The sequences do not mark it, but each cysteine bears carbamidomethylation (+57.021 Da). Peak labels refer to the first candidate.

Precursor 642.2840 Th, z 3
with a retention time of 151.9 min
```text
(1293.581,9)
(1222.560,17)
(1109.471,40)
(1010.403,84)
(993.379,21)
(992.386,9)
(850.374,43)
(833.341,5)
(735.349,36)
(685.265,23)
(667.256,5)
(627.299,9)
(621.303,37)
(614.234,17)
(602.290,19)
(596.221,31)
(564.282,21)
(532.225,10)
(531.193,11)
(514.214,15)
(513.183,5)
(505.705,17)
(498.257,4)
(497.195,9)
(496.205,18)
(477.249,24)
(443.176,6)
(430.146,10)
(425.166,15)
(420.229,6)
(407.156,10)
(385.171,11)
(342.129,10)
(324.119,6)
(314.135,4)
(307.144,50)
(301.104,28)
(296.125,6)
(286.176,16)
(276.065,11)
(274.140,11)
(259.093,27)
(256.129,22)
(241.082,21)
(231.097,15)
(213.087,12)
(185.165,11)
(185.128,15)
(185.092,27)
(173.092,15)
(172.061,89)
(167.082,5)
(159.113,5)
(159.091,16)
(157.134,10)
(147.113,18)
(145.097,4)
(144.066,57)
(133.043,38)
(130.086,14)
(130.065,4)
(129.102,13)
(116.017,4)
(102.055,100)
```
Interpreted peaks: y1 147.113, y2 307.144, y3 420.229, y4 477.249, y5 564.282, y6 621.303, y7 735.349, y8 850.374, y9 1010.403, y9(2+) 505.705, y10 1109.471, y11 1222.560, b1 172.061, b2 301.104, b3 430.146, b4 531.193, y1-H2O 129.102, y1-NH3 130.086, y8-NH3 833.341, y9-H2O 992.386, y9-NH3 993.379, y9-NH3(2+) 497.195, b4-H2O 513.183, b5-H2O 614.234, b6-H2O 685.265, a1 144.066, int. TA-CO 145.097, int. AL-CO 157.134, int. TA 173.092, int. AL 185.128, int. ET-H2O 213.087, int. ET 231.097, int. EE-H2O 241.082, int. TTA-H2O 256.129, int. EE 259.093, int. TTA 274.140, int. CD 276.065, int. TAL 286.176, immonium E 102.055, immonium C(cam) 133.043
Proposed sequence: [+42.0106]-EEETTALVCDNGSGLCK, probability 99%
Modifications: acetylation on the N-terminus
Calculated mass: 1923.8190 Da
Bond coverage: 15 of 16
Precursor neutral mass: 1923.830 Da

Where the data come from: The sample was prepared from Homo sapiens. Which fragmentation method? HCD.